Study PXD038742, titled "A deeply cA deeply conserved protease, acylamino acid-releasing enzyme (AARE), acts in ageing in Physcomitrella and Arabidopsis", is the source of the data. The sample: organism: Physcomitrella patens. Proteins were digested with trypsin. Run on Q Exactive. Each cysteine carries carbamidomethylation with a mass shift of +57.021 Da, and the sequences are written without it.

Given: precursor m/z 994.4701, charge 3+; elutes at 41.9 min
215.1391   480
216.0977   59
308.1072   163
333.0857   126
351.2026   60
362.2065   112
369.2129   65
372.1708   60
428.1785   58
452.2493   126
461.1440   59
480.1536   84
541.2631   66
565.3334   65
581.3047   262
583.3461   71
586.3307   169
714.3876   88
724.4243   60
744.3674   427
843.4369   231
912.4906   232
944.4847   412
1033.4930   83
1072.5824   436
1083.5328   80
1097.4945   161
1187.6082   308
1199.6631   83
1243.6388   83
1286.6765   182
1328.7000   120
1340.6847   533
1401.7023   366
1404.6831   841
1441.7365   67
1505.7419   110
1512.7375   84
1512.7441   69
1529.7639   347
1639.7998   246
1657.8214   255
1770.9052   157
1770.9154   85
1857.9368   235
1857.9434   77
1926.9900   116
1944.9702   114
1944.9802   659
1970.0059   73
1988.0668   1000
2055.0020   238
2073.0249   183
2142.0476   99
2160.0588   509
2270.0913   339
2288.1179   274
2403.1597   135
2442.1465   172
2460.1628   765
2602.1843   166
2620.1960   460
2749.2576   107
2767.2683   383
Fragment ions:
215.1391,b2
216.0977,internal QS
308.1072,internal FC
333.0857,internal CGD
362.2065,b3
461.1440,internal CGDQ
480.1536,internal FCGD
581.3047,y5
744.3674,y6
843.4369,y7
944.4847,y8
1072.5824,y9
1187.6082,y10
1286.6765,y11
1401.7023,y12
1512.7375,y13-NH3
1529.7639,y13
1639.7998,y14-H2O
1657.8214,y14
1770.9052,y15
1857.9368,y16
1944.9702,y17
2055.0020,y18-H2O
2073.0249,y18
2142.0476,y19-H2O
2160.0588,y19
2270.0913,y20-H2O
2288.1179,y20
2403.1597,y21
2442.1465,y22-H2O
2460.1628,y22
2602.1843,y23-H2O
2620.1960,y23
2749.2576,y24-H2O
2767.2683,y24
Suggested sequence: TLFCGDQSQSSLQQDVDKTVYGSYVR - 0.99
Modified residues: only the fixed ones; Chemical formula: C127H197N35O46S; Error: +0.4 ppm; Matched intensity: 63%; Bond coverage: 20 of 25; Protein: Beta-fructofuranosidase (LOC112283601, A0A2K1KFF0); Residues: 507-532; Measured neutral mass: 2980.388 Da; Order not shown by the fragments: T1-L2, G22-R26